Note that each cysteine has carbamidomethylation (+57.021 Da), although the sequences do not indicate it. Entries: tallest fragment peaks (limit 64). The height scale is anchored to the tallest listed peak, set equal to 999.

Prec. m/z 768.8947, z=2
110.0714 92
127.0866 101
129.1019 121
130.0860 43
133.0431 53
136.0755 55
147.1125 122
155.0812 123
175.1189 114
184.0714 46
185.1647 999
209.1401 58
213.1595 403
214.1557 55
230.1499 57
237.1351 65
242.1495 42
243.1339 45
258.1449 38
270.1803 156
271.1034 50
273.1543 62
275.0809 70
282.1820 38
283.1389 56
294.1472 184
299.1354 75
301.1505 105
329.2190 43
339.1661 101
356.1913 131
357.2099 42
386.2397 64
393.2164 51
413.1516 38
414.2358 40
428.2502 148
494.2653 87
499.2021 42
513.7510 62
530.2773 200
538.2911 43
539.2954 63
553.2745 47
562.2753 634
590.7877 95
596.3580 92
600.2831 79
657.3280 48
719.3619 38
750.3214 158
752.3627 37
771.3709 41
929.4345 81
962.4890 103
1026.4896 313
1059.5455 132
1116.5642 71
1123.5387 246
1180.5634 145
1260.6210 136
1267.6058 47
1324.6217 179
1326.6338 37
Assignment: VIGSGPPGTNYTVM(ox)K 99%
Chemical formula: C67H109N17O22S
Share of listed intensity explained: 75%
Backbone bonds with an ion: 13 of 14
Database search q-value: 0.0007
Observed mass: 1535.775 Da
Cleavage: one end was not made by the enzyme
Residues whose order the peaks leave open: G8-T9
Labelled peaks:
110.0714 92 unknown
127.0866 101 internal-GP-CO
129.1019 121 y1-H2O
130.0860 43 y1-NH3
133.0431 53 unknown
136.0755 55 Y immonium
147.1125 122 y1
155.0812 123 internal-GP
175.1189 114 unknown
184.0714 46 unknown
185.1647 999 a2
209.1401 58 unknown
213.1595 403 b2
214.1557 55 unknown
230.1499 57 y2-CH4SO
237.1351 65 unknown
242.1495 42 unknown
243.1339 45 unknown
258.1449 38 internal-IGS
270.1803 156 b3
271.1034 50 unknown
273.1543 62 unknown
275.0809 70 unknown
282.1820 38 unknown
283.1389 56 unknown
294.1472 184 y2
299.1354 75 internal-GSGP
301.1505 105 unknown
329.2190 43 a4
339.1661 101 internal-SGPP
356.1913 131 unknown
357.2099 42 b4
386.2397 64 a5
393.2164 51 y3
413.1516 38 unknown
414.2358 40 b5
428.2502 148 unknown
494.2653 87 y4
499.2021 42 unknown
513.7510 62 y9 2+
530.2773 200 y10-CH4SO 2+
538.2911 43 unknown
539.2954 63 unknown
553.2745 47 y10-H2O 2+
562.2753 634 y10 2+
590.7877 95 y11 2+
596.3580 92 unknown
600.2831 79 unknown
657.3280 48 y5
719.3619 38 y14 2+
750.3214 158 unknown
752.3627 37 unknown
771.3709 41 y6
929.4345 81 y8
962.4890 103 y9-CH4SO
1026.4896 313 y9
1059.5455 132 y10-CH4SO
1116.5642 71 y11-CH4SO
1123.5387 246 y10
1180.5634 145 y11
1260.6210 136 y13-CH4SO
1267.6058 47 y12
1324.6217 179 y13
1326.6338 37 unknown

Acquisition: Sampled organism(s): Arabidopsis thaliana. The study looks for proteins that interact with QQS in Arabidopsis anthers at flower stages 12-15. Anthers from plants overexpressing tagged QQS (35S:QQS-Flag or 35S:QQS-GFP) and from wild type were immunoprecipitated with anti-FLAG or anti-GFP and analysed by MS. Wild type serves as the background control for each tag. Conditions of this sample: material: anthers; time: flower stage 12-15; genotype: QQS overexpression (35S:QQS-Flag); extract: anti-FLAG immunoprecipitation. Protease for the digest: trypsin. The instrument in this experiment was LTQ; ions were fragmented by HCD.